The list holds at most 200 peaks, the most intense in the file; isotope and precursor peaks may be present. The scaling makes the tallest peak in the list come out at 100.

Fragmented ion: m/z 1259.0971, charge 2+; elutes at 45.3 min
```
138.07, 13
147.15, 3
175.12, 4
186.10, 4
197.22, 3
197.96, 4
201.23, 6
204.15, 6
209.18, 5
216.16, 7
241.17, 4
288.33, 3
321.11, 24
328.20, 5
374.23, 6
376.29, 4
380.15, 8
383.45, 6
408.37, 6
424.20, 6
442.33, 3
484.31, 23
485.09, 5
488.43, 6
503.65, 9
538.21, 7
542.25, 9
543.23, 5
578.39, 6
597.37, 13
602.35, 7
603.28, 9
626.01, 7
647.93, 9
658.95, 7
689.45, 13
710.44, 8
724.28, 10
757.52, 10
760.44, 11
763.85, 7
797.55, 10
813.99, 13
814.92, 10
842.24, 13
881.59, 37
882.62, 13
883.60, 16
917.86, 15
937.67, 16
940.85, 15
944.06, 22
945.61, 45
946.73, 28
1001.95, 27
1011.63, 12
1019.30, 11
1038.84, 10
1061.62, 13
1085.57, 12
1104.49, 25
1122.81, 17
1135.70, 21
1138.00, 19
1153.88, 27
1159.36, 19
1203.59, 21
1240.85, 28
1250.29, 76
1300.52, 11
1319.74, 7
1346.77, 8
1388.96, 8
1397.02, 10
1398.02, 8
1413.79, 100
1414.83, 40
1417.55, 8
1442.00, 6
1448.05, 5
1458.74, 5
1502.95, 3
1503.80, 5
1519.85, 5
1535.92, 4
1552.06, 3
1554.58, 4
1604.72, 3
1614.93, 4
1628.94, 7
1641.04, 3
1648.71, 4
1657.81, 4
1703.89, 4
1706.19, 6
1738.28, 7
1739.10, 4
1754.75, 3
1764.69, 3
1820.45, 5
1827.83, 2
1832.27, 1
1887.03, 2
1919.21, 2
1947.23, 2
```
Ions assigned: 147.15 y1 | 201.23 b2 | 216.16 y2-H2O | 288.33 b3 | 321.11 y3 | 484.31 y4 | 488.43 a5 | 597.37 y5 | 603.28 a6 | 658.95 y13(2+) | 710.44 y6 | 760.44 b7 | 797.55 y7 | 944.06 y18(2+) | 1001.95 y19(2+) | 1085.57 y10 | 1104.49 b10 | 1159.36 y22(2+) | 1250.29 parent-H2O(2+) | 1413.79 y14 | 1414.83 y14+i | 1519.85 b15 | 1628.94 y16 | 1703.89 b17-NH3 | 1887.03 y18
Peptide call: SLSIDDEESKPGSSSSNSLLYSSK
P(correct): 99%
Formula: C104H169N27O45
Explained intensity: 39%
Bonds covered: 16 of 23
Precursor neutral mass: 2516.180 Da
Residues the ladder does not order: S1-L2, I4-D5, S9-K10, G12-S14, S16-N17

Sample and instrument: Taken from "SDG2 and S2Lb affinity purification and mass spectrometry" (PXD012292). organism=Arabidopsis thaliana. Sample conditions: material: seedlings; time: 10 days old. The protein sample was treated with trypsin for digestion. The peptides were measured on Orbitrap Fusion. Fragments were measured at unit resolution, so match them within 0.5 m/z.